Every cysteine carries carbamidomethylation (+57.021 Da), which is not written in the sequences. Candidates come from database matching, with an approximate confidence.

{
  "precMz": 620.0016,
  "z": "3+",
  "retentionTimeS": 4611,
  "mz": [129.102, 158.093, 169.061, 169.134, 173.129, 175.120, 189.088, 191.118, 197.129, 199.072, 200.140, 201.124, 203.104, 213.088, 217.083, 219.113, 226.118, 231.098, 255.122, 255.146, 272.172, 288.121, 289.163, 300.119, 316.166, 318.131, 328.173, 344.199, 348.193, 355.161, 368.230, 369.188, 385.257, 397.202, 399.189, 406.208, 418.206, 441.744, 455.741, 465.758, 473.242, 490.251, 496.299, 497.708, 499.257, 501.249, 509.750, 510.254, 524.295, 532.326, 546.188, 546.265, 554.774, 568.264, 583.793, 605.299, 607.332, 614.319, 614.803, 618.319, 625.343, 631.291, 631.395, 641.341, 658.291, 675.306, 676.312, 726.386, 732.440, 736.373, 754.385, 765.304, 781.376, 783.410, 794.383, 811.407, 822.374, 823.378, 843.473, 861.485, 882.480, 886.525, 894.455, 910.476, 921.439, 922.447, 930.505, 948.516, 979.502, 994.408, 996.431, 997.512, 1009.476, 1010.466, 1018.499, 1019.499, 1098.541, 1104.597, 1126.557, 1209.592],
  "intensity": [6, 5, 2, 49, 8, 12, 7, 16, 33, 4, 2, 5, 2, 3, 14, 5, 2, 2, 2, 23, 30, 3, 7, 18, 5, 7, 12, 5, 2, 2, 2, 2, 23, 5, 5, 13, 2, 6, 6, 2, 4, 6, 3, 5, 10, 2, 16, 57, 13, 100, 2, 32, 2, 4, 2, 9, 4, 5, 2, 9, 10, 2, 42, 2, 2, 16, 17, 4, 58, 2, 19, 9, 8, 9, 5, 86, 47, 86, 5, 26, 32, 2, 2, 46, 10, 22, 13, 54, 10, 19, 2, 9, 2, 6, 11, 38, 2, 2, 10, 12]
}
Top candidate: NGRPVTEGVSETVFLPR
Probability correct: 99%
Mass error: +4.6 ppm
Intensity explained: 64%
Measured neutral mass: 1856.983 Da
Peak identities:
y1-NH3: 158.093
internal PV-CO: 169.134
internal VT-CO: 173.129
y1: 175.120
internal SE-CO: 189.088
internal PV: 197.129
internal SE-H2O: 199.072
internal VT: 201.124
internal TE-CO: 203.104
internal TE-H2O: 213.088
internal SE: 217.083
internal TE: 231.098
y2-NH3: 255.146
y2: 272.172
internal TEG: 288.121
internal SET-H2O: 300.119
internal SET: 318.131
b3: 328.173
internal TVF: 348.193
y3-NH3: 368.230
y3: 385.257
b8-H2O 2+: 397.202
b8 2+: 406.208
b9 2+: 455.741
y8-H2O 2+: 465.758
b10-H2O 2+: 490.251
a5: 496.299
b10 2+: 499.257
b5: 524.295
y4: 532.326
b11-H2O 2+: 554.774
b12-H2O 2+: 605.299
b6-H2O: 607.332
precursor-NH3 3+: 614.319
b6: 625.343
y5: 631.395
a7: 726.386
y6: 732.440
b7-H2O: 736.373
b7: 754.385
a8: 783.410
b8-NH3: 794.383
b8: 811.407
y7-H2O: 843.473
y7: 861.485
a9: 882.480
b9: 910.476
y8-H2O: 930.505
y8: 948.516
b10-H2O: 979.502
b10: 997.512
y10: 1104.597
b11: 1126.557
b12-H2O: 1209.592

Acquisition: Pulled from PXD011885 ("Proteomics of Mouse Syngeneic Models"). The sample originates from Mus musculus. The sample: strain: A20; tumor type: B cell lymphoma; extract: membrane-enriched fraction. Proteins were cut into peptides with trypsin. Fragmentation: HCD; instrument: Q Exactive.